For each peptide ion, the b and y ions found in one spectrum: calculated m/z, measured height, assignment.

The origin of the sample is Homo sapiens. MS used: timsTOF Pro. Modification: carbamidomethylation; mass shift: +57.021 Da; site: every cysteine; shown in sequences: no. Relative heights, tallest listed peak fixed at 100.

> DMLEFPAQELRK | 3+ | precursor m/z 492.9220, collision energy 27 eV
Masse 247.0747 Int. 63 b2+; Masse 303.2139 Int. 66 y2+
Masse 416.2980 Int. 55 y3+; Masse 421.2481 Int. 100 y7++
Masse 489.2014 Int. 68 b4+; Masse 494.7823 Int. 91 y8++
Masse 545.3406 Int. 89 y4+; Masse 615.8457 Int. 97 y10++
Masse 673.3992 Int. 75 y5+; Masse 744.4363 Int. 60 y6+
Masse 841.4890 Int. 46 y7+; Masse 988.5574 Int. 68 y8+

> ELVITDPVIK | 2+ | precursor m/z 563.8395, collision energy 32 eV
Masse 243.1339 Int. 44 b2+; Masse 260.1969 Int. 40 y2+
Masse 342.2024 Int. 51 b3+; Masse 359.2653 Int. 24 y3+
Masse 456.3181 Int. 100 y4+; Masse 571.3450 Int. 85 y5+
Masse 672.3926 Int. 43 y6+; Masse 785.4767 Int. 37 y7+
Masse 867.4822 Int. 25 b8+; Masse 884.5452 Int. 25 y8+

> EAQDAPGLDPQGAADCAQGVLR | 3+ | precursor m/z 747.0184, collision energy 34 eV
Masse 201.0870 Int. 38 b2+; Masse 288.2030 Int. 35 y2+
Masse 329.1456 Int. 60 b3+; Masse 387.2714 Int. 13 y3+
Masse 444.1725 Int. 47 b4+; Masse 444.2929 Int. 87 y4+
Masse 459.7267 Int. 66 y8++; Masse 495.2453 Int. 46 y9++
Masse 515.2096 Int. 55 b5+; Masse 530.7639 Int. 49 y10++
Masse 572.3515 Int. 31 y5+; Masse 623.3038 Int. 52 y12++
Masse 643.3886 Int. 100 y6+; Masse 669.2839 Int. 54 b7+
Masse 671.8303 Int. 63 y13++; Masse 729.3437 Int. 24 y14++
Masse 782.3679 Int. 37 b8+; Masse 803.4193 Int. 46 y7+
Masse 862.9229 Int. 52 y17++; Masse 897.3948 Int. 32 b9+
Masse 898.4414 Int. 44 y18++; Masse 918.4462 Int. 81 y8+
Masse 955.9549 Int. 31 y19++; Masse 989.4833 Int. 39 y9+
Masse 1060.5204 Int. 38 y10+; Masse 1117.5419 Int. 30 y11+
Masse 1179.5277 Int. 16 b12+; Masse 1457.6802 Int. 46 y14+

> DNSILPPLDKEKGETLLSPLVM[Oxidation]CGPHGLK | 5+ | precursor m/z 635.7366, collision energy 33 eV
Masse 260.1969 Int. 32 y2+; Masse 317.1092 Int. 21 b3+
Masse 317.2183 Int. 32 y3+; Masse 384.6947 Int. 22 y7++
Masse 430.1932 Int. 28 b4+; Masse 454.2773 Int. 21 y4+
Masse 458.2124 Int. 17 y8++; Masse 507.7466 Int. 24 y9++
Masse 543.2773 Int. 21 b5+; Masse 547.2980 Int. 35 b10++
Masse 551.3300 Int. 30 y5+; Masse 564.2886 Int. 24 y10++
Masse 608.3515 Int. 42 y6+; Masse 612.8150 Int. 100 y11++
Masse 656.3311 Int. 35 y12++; Masse 712.8730 Int. 29 y13++
Masse 768.3821 Int. 69 y7+; Masse 769.4151 Int. 21 y14++
Masse 915.4175 Int. 41 y8+; Masse 1014.4860 Int. 4 y9+
Masse 1041.5398 Int. 30 y19++; Masse 1127.5699 Int. 23 y10+
Masse 1222.6313 Int. 18 b11+; Masse 1224.6228 Int. 22 y11+

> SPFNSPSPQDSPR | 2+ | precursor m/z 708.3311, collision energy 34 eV
Masse 332.1605 Int. 30 b3+; Masse 359.2037 Int. 44 y3+
Masse 446.2034 Int. 63 b4+; Masse 474.2307 Int. 17 y4+
Masse 533.2354 Int. 41 b5+; Masse 602.2892 Int. 23 y5+
Masse 630.2882 Int. 31 b6+; Masse 699.3420 Int. 100 y6+
Masse 717.3203 Int. 28 b7+; Masse 786.3741 Int. 28 y7+
Masse 814.3730 Int. 32 b8+; Masse 883.4268 Int. 90 y8+
Masse 970.4589 Int. 46 y9+; Masse 1057.4585 Int. 25 b10+
Masse 1084.5018 Int. 39 y10+; Masse 1144.4906 Int. 5 b11+
Masse 1231.5702 Int. 12 y11+